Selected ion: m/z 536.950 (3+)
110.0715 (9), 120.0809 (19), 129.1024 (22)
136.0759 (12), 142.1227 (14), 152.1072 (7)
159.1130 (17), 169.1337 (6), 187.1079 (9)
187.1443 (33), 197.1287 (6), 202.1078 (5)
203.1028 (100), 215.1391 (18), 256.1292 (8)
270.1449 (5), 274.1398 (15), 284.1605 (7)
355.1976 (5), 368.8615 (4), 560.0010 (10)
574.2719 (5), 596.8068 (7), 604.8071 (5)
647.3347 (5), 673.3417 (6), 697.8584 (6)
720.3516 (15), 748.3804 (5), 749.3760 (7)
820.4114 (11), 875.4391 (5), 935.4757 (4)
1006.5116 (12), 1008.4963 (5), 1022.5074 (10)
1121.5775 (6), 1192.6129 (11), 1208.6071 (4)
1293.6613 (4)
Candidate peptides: {"LTSVSVFVDHHLAPS": "99%"}
Modifications: none
Chemical formula: C73H113N19O22
Explained intensity: 61%
Neutral mass: 1607.828 Da
Order taken from the database: S3-V4, V8-L12, P14-S15
Ion assignments: 203.1028 y(2); 274.1398 y(3); 875.4391 y(8); 1022.5074 y(9); 1121.5775 y(10); 1208.6071 y(11); 604.8071 y(11)²⁺; 697.8584 y(13)²⁺; 748.3804 y(14)²⁺; 215.1391 b(2); 256.1292 y(3)-H2O; 197.1287 b(2)-H2O; 284.1605 b(3)-H2O; 187.1443 a(2); 159.1130 int SV-CO; 187.1079 int SV; 110.0715 H immonium; 120.0809 F immonium

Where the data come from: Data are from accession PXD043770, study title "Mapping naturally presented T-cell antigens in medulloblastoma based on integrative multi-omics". Material from Homo sapiens was analysed. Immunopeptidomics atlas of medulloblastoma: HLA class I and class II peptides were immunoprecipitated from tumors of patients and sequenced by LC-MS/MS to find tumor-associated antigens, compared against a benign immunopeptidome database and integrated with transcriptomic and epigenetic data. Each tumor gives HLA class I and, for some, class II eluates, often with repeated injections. Recorded for this sample: material: brain tumor tissue; clinical group: medulloblastoma; extract: HLA class II immunoprecipitation (Tü39 and L243). Was there a digestion step? No, the peptides were measured without protease treatment. Acquired on Orbitrap Fusion Lumos with HCD.